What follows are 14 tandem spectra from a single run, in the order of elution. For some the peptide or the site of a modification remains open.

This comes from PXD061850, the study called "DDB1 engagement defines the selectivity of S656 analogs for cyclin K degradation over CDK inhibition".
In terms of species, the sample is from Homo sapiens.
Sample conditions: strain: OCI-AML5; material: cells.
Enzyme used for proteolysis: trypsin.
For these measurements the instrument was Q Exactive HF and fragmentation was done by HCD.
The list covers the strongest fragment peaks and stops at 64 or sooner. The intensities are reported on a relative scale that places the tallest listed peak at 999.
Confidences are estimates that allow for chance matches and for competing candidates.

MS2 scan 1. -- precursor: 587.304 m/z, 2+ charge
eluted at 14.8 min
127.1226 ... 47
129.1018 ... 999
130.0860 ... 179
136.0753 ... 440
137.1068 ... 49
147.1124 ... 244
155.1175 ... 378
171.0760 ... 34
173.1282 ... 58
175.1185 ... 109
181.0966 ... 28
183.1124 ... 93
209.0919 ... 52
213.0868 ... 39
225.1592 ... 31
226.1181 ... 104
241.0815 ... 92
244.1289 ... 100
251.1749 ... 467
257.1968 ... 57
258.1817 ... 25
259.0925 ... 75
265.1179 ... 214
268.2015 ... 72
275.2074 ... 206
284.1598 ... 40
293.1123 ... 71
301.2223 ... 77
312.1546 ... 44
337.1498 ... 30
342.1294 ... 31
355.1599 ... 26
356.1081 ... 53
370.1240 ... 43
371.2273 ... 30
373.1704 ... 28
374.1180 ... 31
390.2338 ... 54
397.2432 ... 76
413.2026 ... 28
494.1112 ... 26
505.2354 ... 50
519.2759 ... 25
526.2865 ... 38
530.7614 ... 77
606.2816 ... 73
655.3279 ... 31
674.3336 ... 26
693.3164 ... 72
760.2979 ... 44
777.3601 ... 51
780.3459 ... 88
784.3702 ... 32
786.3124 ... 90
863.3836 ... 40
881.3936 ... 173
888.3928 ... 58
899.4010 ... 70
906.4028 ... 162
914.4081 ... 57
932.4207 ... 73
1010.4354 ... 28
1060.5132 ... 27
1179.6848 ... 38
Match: unidentified

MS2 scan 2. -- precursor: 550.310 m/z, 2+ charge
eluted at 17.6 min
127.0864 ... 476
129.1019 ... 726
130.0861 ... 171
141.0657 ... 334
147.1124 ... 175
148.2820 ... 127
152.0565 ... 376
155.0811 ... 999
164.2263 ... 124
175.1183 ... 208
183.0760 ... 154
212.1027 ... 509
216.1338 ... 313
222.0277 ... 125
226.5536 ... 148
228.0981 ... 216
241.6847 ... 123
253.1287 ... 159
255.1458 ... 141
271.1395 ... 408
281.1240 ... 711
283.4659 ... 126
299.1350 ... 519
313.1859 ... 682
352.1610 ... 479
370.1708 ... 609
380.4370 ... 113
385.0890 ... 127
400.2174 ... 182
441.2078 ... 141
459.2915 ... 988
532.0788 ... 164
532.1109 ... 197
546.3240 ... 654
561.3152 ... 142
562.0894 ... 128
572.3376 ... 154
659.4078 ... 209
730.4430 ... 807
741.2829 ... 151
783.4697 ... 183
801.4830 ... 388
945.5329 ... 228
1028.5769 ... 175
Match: (+26)-AGGSAALSPSKK
Conf.: 90%
Ion assignments: 147.1124 = y1 | 459.2915 = y4 | 546.3240 = y5 | 659.4078 = y6 | 730.4430 = y7 | 801.4830 = y8 | 945.5329 = y10 | 155.0811 = b2 | 212.1027 = b3 | 299.1350 = b4 | 370.1708 = b5 | 441.2078 = b6 | 129.1019 = y1-H2O | 130.0861 = y1-NH3 | 783.4697 = y8-H2O | 281.1240 = b4-H2O | 352.1610 = b5-H2O | 127.0864 = a2 | 271.1395 = a4 | 216.1338 = int(SK) | 313.1859 = int(PSK) | 400.2174 = int(SPSK)

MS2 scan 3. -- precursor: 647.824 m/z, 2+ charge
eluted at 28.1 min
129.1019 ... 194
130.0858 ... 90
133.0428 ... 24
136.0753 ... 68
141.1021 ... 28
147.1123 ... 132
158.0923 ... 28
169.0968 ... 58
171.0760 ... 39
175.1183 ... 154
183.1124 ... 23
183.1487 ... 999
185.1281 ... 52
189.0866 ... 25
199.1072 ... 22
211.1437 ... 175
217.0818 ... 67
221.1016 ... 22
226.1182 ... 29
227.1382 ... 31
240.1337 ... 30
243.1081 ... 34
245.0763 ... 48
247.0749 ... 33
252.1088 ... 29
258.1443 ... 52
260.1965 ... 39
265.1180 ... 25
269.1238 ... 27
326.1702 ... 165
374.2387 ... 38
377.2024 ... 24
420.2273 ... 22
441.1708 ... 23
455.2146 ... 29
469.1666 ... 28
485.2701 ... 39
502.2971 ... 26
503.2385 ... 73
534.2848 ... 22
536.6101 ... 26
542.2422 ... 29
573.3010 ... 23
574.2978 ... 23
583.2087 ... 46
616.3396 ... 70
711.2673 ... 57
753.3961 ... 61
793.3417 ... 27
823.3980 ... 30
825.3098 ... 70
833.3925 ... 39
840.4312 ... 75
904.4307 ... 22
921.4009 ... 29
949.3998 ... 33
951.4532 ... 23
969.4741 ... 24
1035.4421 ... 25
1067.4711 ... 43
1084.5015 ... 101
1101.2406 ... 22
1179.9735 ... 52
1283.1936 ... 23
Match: (+26)-ALDESHNQNLK
Conf.: 85%
Ion assignments: 147.1123 = y1 | 260.1965 = y2 | 374.2387 = y3 | 502.2971 = y4 | 616.3396 = y5 | 753.3961 = y6 | 377.2024 = y6(2+) | 840.4312 = y7 | 969.4741 = y8 | 1084.5015 = y9 | 211.1437 = b2 | 326.1702 = b3 | 455.2146 = b4 | 542.2422 = b5 | 793.3417 = b7 | 921.4009 = b8 | 1035.4421 = b9 | 129.1019 = y1-H2O | 130.0858 = y1-NH3 | 485.2701 = y4-NH3 | 823.3980 = y7-NH3 | 951.4532 = y8-H2O | 1067.4711 = y9-NH3 | 183.1487 = a2 | 189.0866 = int(ES-CO) | 217.0818 = int(ES) | 243.1081 = int(NQ) | 245.0763 = int(DE) | 252.1088 = int(HN) | 469.1666 = int(DESH)

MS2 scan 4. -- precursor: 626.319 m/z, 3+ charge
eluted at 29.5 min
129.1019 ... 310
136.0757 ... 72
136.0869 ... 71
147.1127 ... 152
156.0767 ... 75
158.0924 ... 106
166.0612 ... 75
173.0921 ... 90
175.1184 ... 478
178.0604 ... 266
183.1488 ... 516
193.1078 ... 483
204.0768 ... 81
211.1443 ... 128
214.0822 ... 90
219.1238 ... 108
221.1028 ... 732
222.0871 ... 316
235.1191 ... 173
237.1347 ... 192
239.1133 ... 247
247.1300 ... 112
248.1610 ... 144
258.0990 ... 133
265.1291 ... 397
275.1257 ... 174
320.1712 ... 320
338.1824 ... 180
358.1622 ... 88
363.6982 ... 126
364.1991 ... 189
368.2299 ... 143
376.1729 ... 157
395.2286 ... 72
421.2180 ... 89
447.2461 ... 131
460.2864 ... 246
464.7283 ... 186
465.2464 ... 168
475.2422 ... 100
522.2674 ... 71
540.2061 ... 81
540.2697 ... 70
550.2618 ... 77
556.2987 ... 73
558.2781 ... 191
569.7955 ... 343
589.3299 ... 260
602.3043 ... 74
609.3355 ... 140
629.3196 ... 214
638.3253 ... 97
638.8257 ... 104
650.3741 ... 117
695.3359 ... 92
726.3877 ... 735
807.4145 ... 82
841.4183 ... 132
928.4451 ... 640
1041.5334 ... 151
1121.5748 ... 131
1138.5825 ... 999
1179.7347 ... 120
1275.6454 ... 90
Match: (+26)-THVTHHPISDHEATLR
Conf.: 25%
Not ruled out: (+26)-THVTHHPLSDHEATLR (confidence 25%)
These differ only by I and L, which have the same mass.
Ion assignments, taking the likeliest candidate: 175.1184 = y1 | 460.2864 = y4 | 589.3299 = y5 | 726.3877 = y6 | 363.6982 = y6(2+) | 841.4183 = y7 | 928.4451 = y8 | 464.7283 = y8(2+) | 1041.5334 = y9 | 1138.5825 = y10 | 569.7955 = y10(2+) | 1275.6454 = y11 | 638.3253 = y11(2+) | 265.1291 = b2 | 364.1991 = b3 | 465.2464 = b4 | 602.3043 = b5 | 158.0924 = y1-NH3 | 629.3196 = y11-H2O(2+) | 237.1347 = a2 | 173.0921 = int(AT) | 183.1488 = int(PI-CO) | 211.1443 = int(PI) | 221.1028 = int(TH-H2O) | 235.1191 = int(HP) | 239.1133 = int(TH) | 247.1300 = int(HH-CO) | 275.1257 = int(HH) | 320.1712 = int(HVT-H2O) | 338.1824 = int(HVT) | 358.1622 = int(THH-H2O) | 376.1729 = int(THH) | 475.2422 = int(HVTH) | 550.2618 = int(PISDH) | 638.8257 = y11(2+)+i

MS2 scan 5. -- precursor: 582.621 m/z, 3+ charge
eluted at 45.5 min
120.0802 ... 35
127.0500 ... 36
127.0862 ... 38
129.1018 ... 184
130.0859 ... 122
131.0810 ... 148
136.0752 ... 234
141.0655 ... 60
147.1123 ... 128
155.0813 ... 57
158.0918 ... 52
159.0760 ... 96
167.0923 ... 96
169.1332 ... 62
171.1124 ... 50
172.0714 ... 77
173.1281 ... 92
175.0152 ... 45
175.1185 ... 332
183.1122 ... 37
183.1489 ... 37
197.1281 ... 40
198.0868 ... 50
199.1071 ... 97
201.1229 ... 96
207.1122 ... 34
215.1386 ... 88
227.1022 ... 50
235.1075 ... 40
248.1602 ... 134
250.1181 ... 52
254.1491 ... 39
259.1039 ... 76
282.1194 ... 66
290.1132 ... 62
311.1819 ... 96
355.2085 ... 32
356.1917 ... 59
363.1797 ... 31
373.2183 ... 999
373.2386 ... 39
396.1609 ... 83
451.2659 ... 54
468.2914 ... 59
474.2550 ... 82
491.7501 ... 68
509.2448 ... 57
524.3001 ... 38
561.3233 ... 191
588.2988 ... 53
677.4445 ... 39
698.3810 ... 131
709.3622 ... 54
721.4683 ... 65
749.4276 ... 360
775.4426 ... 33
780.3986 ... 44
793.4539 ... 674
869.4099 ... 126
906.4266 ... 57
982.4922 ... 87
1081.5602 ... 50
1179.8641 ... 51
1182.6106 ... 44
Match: ASGNYATVISH(cam)NPETK
Conf.: 70%
Ion assignments: 147.1123 = y1 | 248.1602 = y2 | 474.2550 = y4 | 588.2988 = y5 | 869.4099 = y7 | 982.4922 = y8 | 491.7501 = y8(2+) | 1081.5602 = y9 | 1182.6106 = y10 | 159.0760 = b2 | 129.1018 = y1-H2O | 130.0859 = y1-NH3 | 141.0655 = b2-H2O | 198.0868 = b3-H2O | 131.0810 = a2 | 259.1039 = int(SGN) | 396.1609 = int(SH(cam)N) | 509.2448 = int(ISH(cam)N) | 136.0752 = immonium Y

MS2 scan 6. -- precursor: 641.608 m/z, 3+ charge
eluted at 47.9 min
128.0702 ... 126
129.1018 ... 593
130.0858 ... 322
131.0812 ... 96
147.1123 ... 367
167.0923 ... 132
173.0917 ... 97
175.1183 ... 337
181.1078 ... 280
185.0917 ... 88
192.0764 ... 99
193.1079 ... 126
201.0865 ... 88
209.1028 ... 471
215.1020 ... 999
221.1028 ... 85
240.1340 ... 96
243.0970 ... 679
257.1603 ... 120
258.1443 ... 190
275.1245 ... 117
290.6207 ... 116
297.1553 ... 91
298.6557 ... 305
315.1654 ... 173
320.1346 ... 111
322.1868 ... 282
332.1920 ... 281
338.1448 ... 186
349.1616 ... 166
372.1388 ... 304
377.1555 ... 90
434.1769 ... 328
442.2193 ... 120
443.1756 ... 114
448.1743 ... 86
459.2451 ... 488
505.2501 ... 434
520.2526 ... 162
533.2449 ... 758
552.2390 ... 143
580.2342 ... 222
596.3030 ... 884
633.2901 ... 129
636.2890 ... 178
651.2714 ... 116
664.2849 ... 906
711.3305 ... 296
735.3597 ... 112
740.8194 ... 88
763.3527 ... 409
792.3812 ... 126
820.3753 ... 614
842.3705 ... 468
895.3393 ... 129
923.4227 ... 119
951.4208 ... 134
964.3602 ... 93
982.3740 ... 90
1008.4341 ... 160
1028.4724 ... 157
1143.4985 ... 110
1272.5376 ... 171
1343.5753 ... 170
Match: (+26)-SEEAHAEDSVMDHHFR
Conf.: 85%
Ion assignments: 175.1183 = y1 | 322.1868 = y2 | 459.2451 = y3 | 596.3030 = y4 | 298.6557 = y4(2+) | 711.3305 = y5 | 842.3705 = y6 | 1028.4724 = y8 | 1143.4985 = y9 | 1272.5376 = y10 | 1343.5753 = y11 | 740.8194 = y12(2+) | 243.0970 = b2 | 372.1388 = b3 | 443.1756 = b4 | 580.2342 = b5 | 290.6207 = b5(2+) | 651.2714 = b6 | 895.3393 = b8 | 448.1743 = b8(2+) | 982.3740 = b9 | 442.2193 = y3-NH3 | 923.4227 = y7-H2O | 964.3602 = b9-H2O | 215.1020 = a2 | 552.2390 = a5 | 173.0917 = int(EA-CO) | 181.1078 = int(AH-CO) | 201.0865 = int(EA) | 209.1028 = int(AH) | 275.1245 = int(HH) | 320.1346 = int(EAH-H2O) | 338.1448 = int(EAH)

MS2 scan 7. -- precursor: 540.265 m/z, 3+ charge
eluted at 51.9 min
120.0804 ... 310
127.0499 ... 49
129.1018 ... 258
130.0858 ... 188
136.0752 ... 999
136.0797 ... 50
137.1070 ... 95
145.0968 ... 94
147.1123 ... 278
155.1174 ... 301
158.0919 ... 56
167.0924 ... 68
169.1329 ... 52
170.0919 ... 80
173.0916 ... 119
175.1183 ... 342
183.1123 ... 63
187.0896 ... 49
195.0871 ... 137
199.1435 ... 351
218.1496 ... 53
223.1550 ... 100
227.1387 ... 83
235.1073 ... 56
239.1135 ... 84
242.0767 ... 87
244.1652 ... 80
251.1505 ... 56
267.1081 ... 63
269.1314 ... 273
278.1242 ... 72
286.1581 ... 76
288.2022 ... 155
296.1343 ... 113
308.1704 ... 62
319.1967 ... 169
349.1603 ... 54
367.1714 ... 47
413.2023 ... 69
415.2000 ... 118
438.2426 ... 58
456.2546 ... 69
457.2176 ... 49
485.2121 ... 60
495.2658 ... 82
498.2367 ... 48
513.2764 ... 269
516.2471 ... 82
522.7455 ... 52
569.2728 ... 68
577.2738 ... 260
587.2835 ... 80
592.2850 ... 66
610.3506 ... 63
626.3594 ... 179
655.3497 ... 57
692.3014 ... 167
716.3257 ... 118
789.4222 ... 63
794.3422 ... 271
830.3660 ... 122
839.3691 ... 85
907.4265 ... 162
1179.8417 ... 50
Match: (+26)-MKETAENYLGHTAK
Conf.: 85%
Ion assignments: 147.1123 = y1 | 218.1496 = y2 | 319.1967 = y3 | 456.2546 = y4 | 513.2764 = y5 | 626.3594 = y6 | 789.4222 = y7 | 286.1581 = b2 | 415.2000 = b3 | 516.2471 = b4 | 587.2835 = b5 | 716.3257 = b6 | 830.3660 = b7 | 129.1018 = y1-H2O | 130.0858 = y1-NH3 | 438.2426 = y4-H2O | 495.2658 = y5-H2O | 269.1314 = b2-NH3 | 498.2367 = b4-H2O | 569.2728 = b5-H2O | 145.0968 = int(TA-CO) | 167.0924 = int(GH-CO) | 173.0916 = int(TA) | 195.0871 = int(GH) | 239.1135 = int(HT) | 278.1242 = int(GHT-H2O) | 296.1343 = int(GHT) | 308.1704 = int(LGH) | 367.1714 = int(GHTA) | 136.0752 = immonium Y

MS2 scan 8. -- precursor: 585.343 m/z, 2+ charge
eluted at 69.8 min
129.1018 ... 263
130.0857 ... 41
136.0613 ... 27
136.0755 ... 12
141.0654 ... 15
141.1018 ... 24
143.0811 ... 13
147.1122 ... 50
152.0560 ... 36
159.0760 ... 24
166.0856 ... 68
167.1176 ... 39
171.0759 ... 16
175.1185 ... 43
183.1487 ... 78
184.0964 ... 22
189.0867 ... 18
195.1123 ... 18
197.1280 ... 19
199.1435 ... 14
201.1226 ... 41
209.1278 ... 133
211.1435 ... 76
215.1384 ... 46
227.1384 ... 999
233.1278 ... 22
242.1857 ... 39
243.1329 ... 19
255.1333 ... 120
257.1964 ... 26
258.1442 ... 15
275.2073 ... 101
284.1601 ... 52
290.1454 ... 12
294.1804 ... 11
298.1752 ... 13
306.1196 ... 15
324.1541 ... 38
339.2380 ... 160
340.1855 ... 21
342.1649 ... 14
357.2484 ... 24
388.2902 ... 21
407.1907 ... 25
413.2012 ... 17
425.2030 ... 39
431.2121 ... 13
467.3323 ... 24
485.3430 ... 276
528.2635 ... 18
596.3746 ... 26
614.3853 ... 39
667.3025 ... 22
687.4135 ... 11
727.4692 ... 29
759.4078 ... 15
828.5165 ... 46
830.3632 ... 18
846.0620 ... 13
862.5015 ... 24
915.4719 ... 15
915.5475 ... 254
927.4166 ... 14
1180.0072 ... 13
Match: (+26)-DLSTIEPLKK
Conf.: 45%
Not ruled out: (+26)-DISTLEPLKK (confidence 45%)
These differ only by I and L, which have the same mass.
Ion assignments, taking the likeliest candidate: 147.1122 = y1 | 275.2073 = y2 | 388.2902 = y3 | 485.3430 = y4 | 614.3853 = y5 | 727.4692 = y6 | 828.5165 = y7 | 915.5475 = y8 | 255.1333 = b2 | 342.1649 = b3 | 129.1018 = y1-H2O | 130.0857 = y1-NH3 | 257.1964 = y2-H2O | 467.3323 = y4-H2O | 596.3746 = y5-H2O | 324.1541 = b3-H2O | 425.2030 = b4-H2O | 227.1384 = a2 | 171.0759 = int(ST-H2O) | 183.1487 = int(PL-CO) | 189.0867 = int(ST) | 197.1280 = int(TI-H2O) | 201.1226 = int(LS) | 211.1435 = int(PL) | 215.1384 = int(TI) | 242.1857 = int(LK) | 243.1329 = int(IE) | 339.2380 = int(PLK) | 340.1855 = int(IEP) | 431.2121 = int(STIE)

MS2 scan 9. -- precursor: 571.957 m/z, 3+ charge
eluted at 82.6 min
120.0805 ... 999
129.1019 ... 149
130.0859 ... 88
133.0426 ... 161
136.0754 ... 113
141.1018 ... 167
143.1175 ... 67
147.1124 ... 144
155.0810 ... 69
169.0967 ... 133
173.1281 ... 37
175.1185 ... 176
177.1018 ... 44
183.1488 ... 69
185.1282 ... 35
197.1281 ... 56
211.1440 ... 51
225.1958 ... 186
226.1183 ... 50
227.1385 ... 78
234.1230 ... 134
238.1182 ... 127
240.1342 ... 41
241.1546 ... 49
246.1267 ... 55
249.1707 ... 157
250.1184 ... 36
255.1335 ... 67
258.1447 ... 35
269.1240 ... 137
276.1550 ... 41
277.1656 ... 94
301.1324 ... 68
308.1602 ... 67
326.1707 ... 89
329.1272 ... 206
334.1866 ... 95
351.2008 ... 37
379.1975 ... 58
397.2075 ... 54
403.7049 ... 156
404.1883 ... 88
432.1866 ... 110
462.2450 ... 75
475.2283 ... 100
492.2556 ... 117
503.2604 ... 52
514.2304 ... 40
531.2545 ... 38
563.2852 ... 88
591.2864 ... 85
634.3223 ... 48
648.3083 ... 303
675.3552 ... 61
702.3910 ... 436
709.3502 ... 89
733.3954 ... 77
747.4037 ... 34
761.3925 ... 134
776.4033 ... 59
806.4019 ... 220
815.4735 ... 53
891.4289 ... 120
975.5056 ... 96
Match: (+26)-LHGQEGLFPGNYVEK
Conf.: 85%
Ion assignments: 147.1124 = y1 | 276.1550 = y2 | 709.3502 = y6 | 806.4019 = y7 | 403.7049 = y7(2+) | 277.1656 = b2 | 334.1866 = b3 | 462.2450 = b4 | 591.2864 = b5 | 648.3083 = b6 | 761.3925 = b7 | 503.2604 = b9(2+) | 129.1019 = y1-H2O | 130.0859 = y1-NH3 | 258.1447 = y2-H2O | 634.3223 = y5-H2O | 891.4289 = b8-NH3 | 249.1707 = a2 | 733.3954 = a7 | 155.0810 = int(PG) | 269.1240 = int(PGN) | 432.1866 = int(PGNY) | 531.2545 = int(PGNYV) | 120.0805 = immonium F | 136.0754 = immonium Y

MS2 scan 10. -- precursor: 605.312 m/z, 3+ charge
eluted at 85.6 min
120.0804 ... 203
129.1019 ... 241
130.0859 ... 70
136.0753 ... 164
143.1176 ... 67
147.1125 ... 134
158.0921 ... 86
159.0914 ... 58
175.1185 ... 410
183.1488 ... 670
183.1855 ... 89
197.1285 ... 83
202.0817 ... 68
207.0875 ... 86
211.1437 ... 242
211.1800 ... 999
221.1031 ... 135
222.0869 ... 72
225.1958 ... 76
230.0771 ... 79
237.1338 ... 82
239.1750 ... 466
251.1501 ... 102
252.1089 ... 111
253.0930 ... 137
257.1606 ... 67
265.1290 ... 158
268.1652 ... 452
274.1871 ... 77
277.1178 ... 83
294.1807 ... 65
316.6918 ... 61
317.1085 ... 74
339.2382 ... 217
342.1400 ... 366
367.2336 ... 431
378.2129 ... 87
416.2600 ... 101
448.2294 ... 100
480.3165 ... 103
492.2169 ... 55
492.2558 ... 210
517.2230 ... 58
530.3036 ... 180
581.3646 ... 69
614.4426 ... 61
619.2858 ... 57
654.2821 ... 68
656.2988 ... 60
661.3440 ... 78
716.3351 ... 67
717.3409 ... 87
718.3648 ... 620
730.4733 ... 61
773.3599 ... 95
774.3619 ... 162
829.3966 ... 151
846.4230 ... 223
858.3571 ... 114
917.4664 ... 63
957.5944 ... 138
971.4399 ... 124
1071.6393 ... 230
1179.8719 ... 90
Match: (+26)-AIGVLTSGGDAQGMNAAVR
Conf.: 90%
Ion assignments: 175.1185 = y1 | 274.1871 = y2 | 416.2600 = y4 | 530.3036 = y5 | 661.3440 = y6 | 718.3648 = y7 | 846.4230 = y8 | 917.4664 = y9 | 211.1437 = b2 | 268.1652 = b3 | 367.2336 = b4 | 480.3165 = b5 | 581.3646 = b6 | 158.0921 = y1-NH3 | 257.1606 = y2-NH3 | 829.3966 = y8-NH3 | 183.1488 = a2 | 339.2382 = a4 | 202.0817 = int(SGG) | 230.0771 = int(GGD) | 317.1085 = int(SGGD)

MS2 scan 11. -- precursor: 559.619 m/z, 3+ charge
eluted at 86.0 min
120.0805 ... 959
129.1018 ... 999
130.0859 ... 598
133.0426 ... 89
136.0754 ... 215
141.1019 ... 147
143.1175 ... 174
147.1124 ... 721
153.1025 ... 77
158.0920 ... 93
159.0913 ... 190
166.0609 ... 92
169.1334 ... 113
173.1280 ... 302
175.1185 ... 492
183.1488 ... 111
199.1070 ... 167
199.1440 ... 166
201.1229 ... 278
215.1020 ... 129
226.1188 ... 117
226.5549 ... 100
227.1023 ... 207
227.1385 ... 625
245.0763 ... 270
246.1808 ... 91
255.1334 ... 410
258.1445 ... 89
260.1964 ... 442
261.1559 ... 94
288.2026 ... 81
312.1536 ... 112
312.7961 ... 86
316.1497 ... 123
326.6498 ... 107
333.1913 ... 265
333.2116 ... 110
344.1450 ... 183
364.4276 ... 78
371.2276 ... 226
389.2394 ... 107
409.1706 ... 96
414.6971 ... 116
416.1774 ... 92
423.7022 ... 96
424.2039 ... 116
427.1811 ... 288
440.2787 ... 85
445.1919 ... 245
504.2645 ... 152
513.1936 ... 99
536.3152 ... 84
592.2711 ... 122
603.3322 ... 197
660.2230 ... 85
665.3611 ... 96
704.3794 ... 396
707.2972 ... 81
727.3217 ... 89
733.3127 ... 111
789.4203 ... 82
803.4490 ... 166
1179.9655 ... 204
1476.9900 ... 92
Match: (+26)-IDGDKDGFVTVDELK
Conf.: 90%
Ion assignments: 147.1124 = y1 | 260.1964 = y2 | 389.2394 = y3 | 504.2645 = y4 | 603.3322 = y5 | 704.3794 = y6 | 803.4490 = y7 | 255.1334 = b2 | 312.1536 = b3 | 427.1811 = b4 | 727.3217 = b7 | 129.1018 = y1-H2O | 130.0859 = y1-NH3 | 371.2276 = y3-H2O | 409.1706 = b4-H2O | 326.6498 = b6-H2O(2+) | 227.1385 = a2 | 173.1280 = int(VT-CO) | 201.1229 = int(VT) | 215.1020 = int(VD) | 245.0763 = int(DE) | 316.1497 = int(TVD) | 344.1450 = int(VDE) | 416.1774 = int(DGDK) | 445.1919 = int(TVDE) | 120.0805 = immonium F

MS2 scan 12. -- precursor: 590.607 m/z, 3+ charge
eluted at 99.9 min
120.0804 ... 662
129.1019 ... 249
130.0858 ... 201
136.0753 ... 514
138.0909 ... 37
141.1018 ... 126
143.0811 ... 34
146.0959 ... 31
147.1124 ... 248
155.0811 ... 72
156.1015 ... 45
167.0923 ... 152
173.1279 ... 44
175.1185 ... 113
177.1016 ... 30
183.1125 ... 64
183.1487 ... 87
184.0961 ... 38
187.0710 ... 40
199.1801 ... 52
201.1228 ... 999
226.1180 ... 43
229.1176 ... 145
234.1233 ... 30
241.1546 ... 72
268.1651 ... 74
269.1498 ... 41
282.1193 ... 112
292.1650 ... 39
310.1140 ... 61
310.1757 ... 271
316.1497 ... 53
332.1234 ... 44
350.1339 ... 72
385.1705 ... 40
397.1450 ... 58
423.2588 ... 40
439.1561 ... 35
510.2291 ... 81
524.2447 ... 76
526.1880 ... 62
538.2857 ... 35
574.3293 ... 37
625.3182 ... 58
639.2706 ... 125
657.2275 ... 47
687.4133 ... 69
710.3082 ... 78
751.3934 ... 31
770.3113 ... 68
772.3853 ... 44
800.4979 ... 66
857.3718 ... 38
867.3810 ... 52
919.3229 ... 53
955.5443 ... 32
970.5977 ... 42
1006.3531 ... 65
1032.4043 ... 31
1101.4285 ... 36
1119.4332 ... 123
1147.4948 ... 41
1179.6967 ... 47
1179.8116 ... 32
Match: DLISH(cam)DEMFSDIYK
Conf.: 70%
Ion assignments: 147.1124 = y1 | 310.1757 = y2 | 423.2588 = y3 | 538.2857 = y4 | 625.3182 = y5 | 772.3853 = y6 | 1147.4948 = y9 | 229.1176 = b2 | 867.3810 = b7 | 129.1019 = y1-H2O | 130.0858 = y1-NH3 | 292.1650 = y2-H2O | 201.1228 = a2 | 282.1193 = int(SH(cam)) | 310.1140 = int(H(cam)D) | 316.1497 = int(SDI) | 332.1234 = int(FSD-H2O) | 350.1339 = int(FSD) | 397.1450 = int(SH(cam)D) | 439.1561 = int(H(cam)DE) | 510.2291 = int(ISH(cam)D) | 526.1880 = int(SH(cam)DE) | 120.0804 = immonium F | 136.0753 = immonium Y

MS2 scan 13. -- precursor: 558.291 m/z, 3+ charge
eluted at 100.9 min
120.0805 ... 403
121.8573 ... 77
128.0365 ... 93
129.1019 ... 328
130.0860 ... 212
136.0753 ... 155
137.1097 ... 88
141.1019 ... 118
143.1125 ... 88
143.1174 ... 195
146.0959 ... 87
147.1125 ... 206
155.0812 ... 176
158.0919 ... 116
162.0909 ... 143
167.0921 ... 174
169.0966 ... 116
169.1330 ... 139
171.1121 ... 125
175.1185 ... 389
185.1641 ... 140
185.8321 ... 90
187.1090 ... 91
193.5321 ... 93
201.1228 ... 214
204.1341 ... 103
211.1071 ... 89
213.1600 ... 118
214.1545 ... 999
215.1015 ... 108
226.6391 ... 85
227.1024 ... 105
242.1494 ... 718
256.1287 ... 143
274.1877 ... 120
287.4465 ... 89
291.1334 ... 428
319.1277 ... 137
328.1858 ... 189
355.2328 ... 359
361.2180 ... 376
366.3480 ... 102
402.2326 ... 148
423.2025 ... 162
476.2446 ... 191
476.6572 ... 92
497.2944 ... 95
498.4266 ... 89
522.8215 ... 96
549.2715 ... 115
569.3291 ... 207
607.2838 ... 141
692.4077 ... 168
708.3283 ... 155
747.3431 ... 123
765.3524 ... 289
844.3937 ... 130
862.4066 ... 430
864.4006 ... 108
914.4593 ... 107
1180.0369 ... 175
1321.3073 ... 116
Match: (cam)-AILVDLEPGTMDSVR
Conf.: 75%
Ion assignments: 175.1185 = y1 | 274.1877 = y2 | 361.2180 = y3 | 476.2446 = y4 | 607.2838 = y5 | 708.3283 = y6 | 765.3524 = y7 | 862.4066 = y8 | 242.1494 = b2 | 355.2328 = b3 | 569.3291 = b5 | 158.0919 = y1-NH3 | 747.3431 = y7-H2O | 844.3937 = y8-H2O | 214.1545 = a2 | 155.0812 = int(PG) | 169.0966 = int(SV-H2O) | 185.1641 = int(LV-CO) | 187.1090 = int(SV) | 213.1600 = int(LV) | 215.1015 = int(VD) | 227.1024 = int(EP) | 256.1287 = int(PGT) | 328.1858 = int(LVD)

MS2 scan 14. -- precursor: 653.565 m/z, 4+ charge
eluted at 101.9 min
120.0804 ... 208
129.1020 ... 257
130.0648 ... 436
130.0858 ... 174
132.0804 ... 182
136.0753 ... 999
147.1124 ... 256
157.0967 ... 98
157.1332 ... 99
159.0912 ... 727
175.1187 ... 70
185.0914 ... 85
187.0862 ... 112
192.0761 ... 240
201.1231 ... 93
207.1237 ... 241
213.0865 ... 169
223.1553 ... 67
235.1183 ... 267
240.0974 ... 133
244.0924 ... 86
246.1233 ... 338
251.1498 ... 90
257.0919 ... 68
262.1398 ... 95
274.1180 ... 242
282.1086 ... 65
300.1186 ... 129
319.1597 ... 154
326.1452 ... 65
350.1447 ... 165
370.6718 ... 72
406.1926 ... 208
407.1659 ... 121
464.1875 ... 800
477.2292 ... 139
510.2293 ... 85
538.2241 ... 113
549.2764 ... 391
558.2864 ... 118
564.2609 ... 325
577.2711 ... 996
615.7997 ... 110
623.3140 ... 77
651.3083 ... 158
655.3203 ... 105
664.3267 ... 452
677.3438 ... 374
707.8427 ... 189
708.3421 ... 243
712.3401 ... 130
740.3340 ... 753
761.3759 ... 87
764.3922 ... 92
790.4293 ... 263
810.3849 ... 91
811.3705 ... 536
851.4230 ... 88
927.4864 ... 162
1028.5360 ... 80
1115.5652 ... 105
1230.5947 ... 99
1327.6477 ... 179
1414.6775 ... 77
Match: (+26)-AHDGGIYAISWSPDSTHLLSASGDK
Conf.: 90%
Ion assignments: 147.1124 = y1 | 262.1398 = y2 | 319.1597 = y3 | 406.1926 = y4 | 477.2292 = y5 | 564.2609 = y6 | 677.3438 = y7 | 790.4293 = y8 | 927.4864 = y9 | 1028.5360 = y10 | 1115.5652 = y11 | 558.2864 = y11(2+) | 1230.5947 = y12 | 615.7997 = y12(2+) | 1327.6477 = y13 | 664.3267 = y13(2+) | 1414.6775 = y14 | 707.8427 = y14(2+) | 235.1183 = b2 | 350.1447 = b3 | 407.1659 = b4 | 464.1875 = b5 | 577.2711 = b6 | 740.3340 = b7 | 370.6718 = b7(2+) | 811.3705 = b8 | 712.3401 = b20(3+) | 129.1020 = y1-H2O | 130.0858 = y1-NH3 | 274.1180 = y6-NH3(2+) | 549.2764 = y11-H2O(2+) | 655.3203 = y13-H2O(2+) | 207.1237 = a2 | 157.0967 = int(SP-CO) | 185.0914 = int(SP) | 201.1231 = int(IS) | 213.0865 = int(PD) | 223.1553 = int(HL-CO) | 251.1498 = int(HL) | 282.1086 = int(SPD-H2O) | 300.1186 = int(SPD) | 326.1452 = int(STH) | 538.2241 = int(PDSTH) | 651.3083 = int(PDSTHL) | 136.0753 = immonium Y | 159.0912 = immonium W | 708.3421 = y14(2+)+i